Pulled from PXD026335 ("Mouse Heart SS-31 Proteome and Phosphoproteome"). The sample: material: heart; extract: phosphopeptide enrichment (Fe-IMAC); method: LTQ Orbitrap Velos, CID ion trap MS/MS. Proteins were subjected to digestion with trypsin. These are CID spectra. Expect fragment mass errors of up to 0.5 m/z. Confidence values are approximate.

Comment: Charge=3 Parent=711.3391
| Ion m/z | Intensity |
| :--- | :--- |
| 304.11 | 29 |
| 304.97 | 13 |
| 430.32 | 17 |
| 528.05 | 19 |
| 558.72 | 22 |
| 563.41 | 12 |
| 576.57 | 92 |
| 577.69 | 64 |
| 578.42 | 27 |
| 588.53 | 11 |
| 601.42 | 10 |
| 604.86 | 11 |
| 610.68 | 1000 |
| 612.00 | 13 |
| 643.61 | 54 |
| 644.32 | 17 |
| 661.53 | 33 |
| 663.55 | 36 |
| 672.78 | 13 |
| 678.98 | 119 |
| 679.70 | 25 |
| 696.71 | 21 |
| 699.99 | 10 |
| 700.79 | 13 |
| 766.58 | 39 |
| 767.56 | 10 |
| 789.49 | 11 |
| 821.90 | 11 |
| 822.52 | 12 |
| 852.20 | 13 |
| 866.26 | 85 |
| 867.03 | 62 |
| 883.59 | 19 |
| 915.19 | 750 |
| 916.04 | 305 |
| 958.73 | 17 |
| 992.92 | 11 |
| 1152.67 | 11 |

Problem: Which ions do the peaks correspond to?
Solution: 576.57: y(10)(2+) | 766.58: y(13)(2+) +GRS(+79.97) | 915.19: y(16)(2+) +PAE | 643.61: y(17)(3+) +V | 304.11: b(3) +FGV | 661.53: b(13)-H3PO4(2+) | 610.68: y(16)(3+) or y(11)-H3PO4(2+) | 866.26: y(15)(2+) or y(16)-H3PO4(2+) | 678.98: p-H3PO4(3+)

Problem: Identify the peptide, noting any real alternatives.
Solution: FGVPAEGRS(+79.97)PPPFPGEPWK, probability 0.99

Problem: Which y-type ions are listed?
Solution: y10, y13, y16 and y17.

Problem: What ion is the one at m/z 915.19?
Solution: m/z: 915.19 | Ion: y(16)(2+) | Description: the last 16 residues (PAEGRSPPPFPGEPWK), charge 2+

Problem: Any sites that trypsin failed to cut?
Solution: 1, C-terminal to R8.